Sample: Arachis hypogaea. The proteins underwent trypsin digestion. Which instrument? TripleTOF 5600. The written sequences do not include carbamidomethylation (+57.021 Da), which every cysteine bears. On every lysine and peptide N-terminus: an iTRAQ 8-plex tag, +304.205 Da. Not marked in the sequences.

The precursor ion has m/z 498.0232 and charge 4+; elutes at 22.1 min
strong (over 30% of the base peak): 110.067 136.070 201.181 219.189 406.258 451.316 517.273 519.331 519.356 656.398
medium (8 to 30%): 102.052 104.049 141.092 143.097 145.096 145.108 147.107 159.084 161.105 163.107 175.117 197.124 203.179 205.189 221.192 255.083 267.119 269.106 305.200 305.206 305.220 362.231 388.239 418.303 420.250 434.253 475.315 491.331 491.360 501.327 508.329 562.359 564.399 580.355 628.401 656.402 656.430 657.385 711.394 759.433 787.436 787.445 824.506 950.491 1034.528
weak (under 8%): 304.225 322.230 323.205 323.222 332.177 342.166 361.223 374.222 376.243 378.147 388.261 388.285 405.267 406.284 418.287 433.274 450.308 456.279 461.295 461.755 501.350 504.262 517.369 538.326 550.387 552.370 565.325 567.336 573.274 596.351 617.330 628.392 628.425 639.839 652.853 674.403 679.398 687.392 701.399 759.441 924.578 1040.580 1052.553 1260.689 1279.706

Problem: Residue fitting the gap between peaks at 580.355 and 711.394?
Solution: Observed difference: 131.039. Matching residue: methionine (M). Residue mass: 131.040.

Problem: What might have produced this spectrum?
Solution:
1) TLHMYTLNMEK - near certain

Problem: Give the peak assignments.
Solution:
| m/z | ion |
|---|---|
| 104.049 | M immonium |
| 406.258 | b1+ |
| 451.316 | y1+ |
| 501.327 | b2-H2O+ |
| 517.273 | b6-H2O++ |
| 519.331 | b2+ |
| 580.355 | y2+ |
| 628.401 | a3+ |
| 639.839 | b8++ |
| 656.402 | b3+ |
| 711.394 | y3+ |
| 759.441 | a4+ |
| 787.445 | b4+ |
| 950.491 | b5+ |

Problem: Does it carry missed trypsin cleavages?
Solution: No missed cleavages.

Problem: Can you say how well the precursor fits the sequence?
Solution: Since the calculated m/z is 498.0244, the error works out to -2.4 ppm.

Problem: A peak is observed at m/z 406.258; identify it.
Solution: The peak at m/z 406.258 comes from b1+, that is, the first residue (T), charge 1+.